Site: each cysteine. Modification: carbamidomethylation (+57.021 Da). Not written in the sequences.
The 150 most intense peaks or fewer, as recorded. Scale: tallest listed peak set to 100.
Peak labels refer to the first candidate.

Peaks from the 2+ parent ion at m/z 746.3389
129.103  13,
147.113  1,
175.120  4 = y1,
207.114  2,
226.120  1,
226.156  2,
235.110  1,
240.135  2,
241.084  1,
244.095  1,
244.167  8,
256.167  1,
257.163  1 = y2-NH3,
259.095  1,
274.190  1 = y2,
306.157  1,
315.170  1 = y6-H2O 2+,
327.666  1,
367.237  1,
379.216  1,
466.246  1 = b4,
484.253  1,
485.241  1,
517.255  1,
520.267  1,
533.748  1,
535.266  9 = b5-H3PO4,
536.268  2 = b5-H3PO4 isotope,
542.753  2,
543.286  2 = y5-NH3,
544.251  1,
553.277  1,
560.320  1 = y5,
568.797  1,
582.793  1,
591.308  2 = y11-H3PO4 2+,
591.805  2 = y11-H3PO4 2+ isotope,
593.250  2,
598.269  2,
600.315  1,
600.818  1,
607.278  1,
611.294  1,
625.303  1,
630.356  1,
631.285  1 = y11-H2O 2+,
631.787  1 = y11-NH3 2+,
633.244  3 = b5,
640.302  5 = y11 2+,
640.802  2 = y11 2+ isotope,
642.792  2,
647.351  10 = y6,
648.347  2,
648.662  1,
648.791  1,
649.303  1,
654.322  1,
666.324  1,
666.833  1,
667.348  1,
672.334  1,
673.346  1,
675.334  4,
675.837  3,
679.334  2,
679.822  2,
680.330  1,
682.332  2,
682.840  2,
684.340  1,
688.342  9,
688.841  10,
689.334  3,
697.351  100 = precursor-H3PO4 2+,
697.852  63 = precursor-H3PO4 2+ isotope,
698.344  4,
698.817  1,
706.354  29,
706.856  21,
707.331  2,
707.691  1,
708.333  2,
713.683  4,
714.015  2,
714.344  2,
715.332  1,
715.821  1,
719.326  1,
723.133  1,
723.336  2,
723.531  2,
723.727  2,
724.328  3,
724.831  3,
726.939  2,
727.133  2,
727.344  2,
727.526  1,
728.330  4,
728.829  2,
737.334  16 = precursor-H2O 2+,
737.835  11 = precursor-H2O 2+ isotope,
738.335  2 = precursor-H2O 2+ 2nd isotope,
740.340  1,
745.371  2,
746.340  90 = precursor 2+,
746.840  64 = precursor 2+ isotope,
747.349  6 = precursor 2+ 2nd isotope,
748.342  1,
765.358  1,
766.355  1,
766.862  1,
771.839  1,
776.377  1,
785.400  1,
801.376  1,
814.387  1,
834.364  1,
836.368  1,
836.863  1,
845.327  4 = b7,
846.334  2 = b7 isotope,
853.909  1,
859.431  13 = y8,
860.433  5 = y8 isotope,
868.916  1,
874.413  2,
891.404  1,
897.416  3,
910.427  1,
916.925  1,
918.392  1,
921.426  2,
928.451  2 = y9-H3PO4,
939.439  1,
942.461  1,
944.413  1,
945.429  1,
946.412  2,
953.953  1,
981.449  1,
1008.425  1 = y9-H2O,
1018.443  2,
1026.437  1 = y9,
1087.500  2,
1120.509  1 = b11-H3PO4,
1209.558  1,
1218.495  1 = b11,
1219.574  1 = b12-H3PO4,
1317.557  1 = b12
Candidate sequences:
1. [Gln->pyro-Glu]-QTPRS[Phospho]PDSTANVR (confidence 0.99)
Precursor mass error: +7.9 ppm; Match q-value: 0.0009; From protein: SLIT-ROBO Rho GTPase-activating protein 2 (Srgap2, Q91Z67); Position in protein: 202-214; Organism: Mus musculus; Stretches of unproven order: Q1-T2, P3-R4, P6-D7, T9-N11

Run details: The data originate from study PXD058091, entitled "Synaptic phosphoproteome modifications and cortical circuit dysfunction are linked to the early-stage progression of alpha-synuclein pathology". Material from Mus musculus was analysed. Sample details: strain: C57; material: sensorimotor cortex homogenate; treatment: alpha-synuclein preformed fibrils; time: 3 months post-injection; extract: phosphopeptide enrichment (PolyMAC). The enzyme used for digestion was trypsin. Fragmentation was carried out by HCD, with Orbitrap Fusion Lumos as the instrument.